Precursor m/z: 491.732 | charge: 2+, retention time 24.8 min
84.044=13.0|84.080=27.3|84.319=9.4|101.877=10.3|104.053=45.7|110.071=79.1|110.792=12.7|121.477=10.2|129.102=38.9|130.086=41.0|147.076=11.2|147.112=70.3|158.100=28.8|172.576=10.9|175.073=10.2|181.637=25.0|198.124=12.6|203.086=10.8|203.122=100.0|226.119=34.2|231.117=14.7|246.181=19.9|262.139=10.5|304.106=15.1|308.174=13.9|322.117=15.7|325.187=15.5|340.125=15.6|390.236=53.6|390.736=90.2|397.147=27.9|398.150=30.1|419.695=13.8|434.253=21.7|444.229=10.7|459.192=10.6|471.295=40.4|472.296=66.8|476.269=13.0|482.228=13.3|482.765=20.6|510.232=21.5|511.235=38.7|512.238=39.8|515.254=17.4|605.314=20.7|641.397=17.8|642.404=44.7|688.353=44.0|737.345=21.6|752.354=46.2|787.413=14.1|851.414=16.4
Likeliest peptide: MVM(ox)ETIDK, probability 99%
Modifications: oxidation on M3 | Chemical formula: C40H71N9O15S2 | Matched intensity: 35% | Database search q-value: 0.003 | Measured neutral mass: 981.449 Da | Residues whose order the peaks leave open: T5-I6
Fragment ions: a(2) at 203.12; y(1) at 147.11; y(6) at 752.35; Imm-M at 104.05; y(6)-CH4SO at 688.35; y(1)-NH3 at 130.09; y(1)-H2O at 129.10; Imm-K-NH3 at 84.08; y(5) at 605.31; y(7) at 851.41; b(2) at 231.12; y(7)-CH4SO at 787.41; y(4) at 476.27; Imm-E-H2O at 84.04; y(2) at 262.14
Another precursor seems to contribute: DSHGIPQVK (2+, m/z 490.76): y(2) at 246.18; b(3) at 340.13; b(4) at 397.15; y(4) at 471.30; b(5) at 510.23; y(6) at 641.40

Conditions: Sample source (organism): Arabidopsis thaliana. Recorded for this sample: genotype: DCS2 overexpression (YFP tag); treatment: immunoprecipitation bait DCS2 (YFP tag). Protein cleavage by trypsin. Instrument: Orbitrap Fusion, HCD.